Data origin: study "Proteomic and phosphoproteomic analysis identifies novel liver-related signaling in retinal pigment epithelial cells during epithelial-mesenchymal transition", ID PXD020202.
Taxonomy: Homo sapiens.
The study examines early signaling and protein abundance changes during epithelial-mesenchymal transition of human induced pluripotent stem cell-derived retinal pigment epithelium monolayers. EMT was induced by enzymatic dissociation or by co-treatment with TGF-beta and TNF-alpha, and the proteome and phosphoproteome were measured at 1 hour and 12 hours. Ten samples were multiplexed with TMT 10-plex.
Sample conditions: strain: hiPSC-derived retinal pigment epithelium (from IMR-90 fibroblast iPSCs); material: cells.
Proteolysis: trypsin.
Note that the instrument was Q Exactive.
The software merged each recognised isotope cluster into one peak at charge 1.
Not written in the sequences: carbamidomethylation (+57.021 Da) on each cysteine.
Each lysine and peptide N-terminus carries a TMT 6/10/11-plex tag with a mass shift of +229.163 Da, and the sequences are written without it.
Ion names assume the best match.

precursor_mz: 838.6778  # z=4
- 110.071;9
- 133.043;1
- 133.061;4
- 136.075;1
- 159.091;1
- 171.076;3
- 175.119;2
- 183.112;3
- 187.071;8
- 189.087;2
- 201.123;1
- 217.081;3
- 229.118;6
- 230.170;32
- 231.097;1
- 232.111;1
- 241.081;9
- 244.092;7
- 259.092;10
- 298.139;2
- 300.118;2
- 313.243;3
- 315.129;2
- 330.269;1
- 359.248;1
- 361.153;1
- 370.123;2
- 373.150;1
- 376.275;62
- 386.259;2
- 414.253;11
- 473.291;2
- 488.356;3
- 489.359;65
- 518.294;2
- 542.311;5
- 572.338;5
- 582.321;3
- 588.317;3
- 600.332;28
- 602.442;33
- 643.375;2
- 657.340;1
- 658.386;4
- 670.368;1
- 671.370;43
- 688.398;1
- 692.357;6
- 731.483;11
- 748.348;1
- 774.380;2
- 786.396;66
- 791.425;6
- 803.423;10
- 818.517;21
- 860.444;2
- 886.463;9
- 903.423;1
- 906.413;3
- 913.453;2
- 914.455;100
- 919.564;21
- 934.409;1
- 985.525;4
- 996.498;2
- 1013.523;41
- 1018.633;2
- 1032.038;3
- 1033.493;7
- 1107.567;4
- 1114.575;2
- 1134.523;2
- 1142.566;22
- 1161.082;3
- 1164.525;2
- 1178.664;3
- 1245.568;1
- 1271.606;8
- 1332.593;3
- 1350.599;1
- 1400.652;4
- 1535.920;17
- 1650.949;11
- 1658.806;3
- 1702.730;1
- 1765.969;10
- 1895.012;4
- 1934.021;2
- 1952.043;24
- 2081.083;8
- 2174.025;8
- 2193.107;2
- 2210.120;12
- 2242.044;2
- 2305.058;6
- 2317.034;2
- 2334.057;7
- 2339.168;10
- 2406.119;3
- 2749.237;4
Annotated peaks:
133.043	C(cam) immonium
159.091	W immonium
171.076	TS-H2O internal
183.112	VT-H2O internal
187.071	AD internal
189.087	TS internal
201.123	VT internal
217.081	SE internal
229.118	VE internal
230.170	cleaved tag
231.097	EE-CO internal
241.081	EE-H2O internal
244.092	DQ internal
259.092	EE internal
315.129	ADQ internal
359.248	y1-NH3
361.153	CVT internal
373.150	WAD internal
376.275	y1
386.259	a2
414.253	b2
473.291	DK internal
489.359	y2
518.294	KC internal
572.338	a3
582.321	b3-H2O
588.317	DDK internal
600.332	b3
602.442	y3
643.375	a4
671.370	b4
731.483	y4
748.348	DDKC internal
786.396	b5
818.517	y5
886.463	a6
914.455	b6
919.564	y6
985.525	a7
996.498	b7-NH3
1013.523	b7
1018.633	y7
1032.038	y14-H2O++
1114.575	a8
1142.566	b8
1161.082	y16-H2O++
1178.664	y8
1271.606	b9
1400.652	b10
1535.920	y9
1650.949	y10
1765.969	y11
1895.012	y12
1934.021	y13-H2O
1952.043	y13
2081.083	y14
2174.025	b15
2193.107	y15-NH3
2210.120	y15
2317.034	b16-NH3
2334.057	b16
2339.168	y16
Matches:
1. PSWADQVEEEGEDDKCVTSELLK (prob. 0.99)
Modified residues: only the fixed ones | Molecular formula: C136[13C]12H234N31[15N]3O51S | Calculated monoisotopic mass: 3350.6797 Da | Taxon: Homo sapiens | Observed mass: 3350.682 Da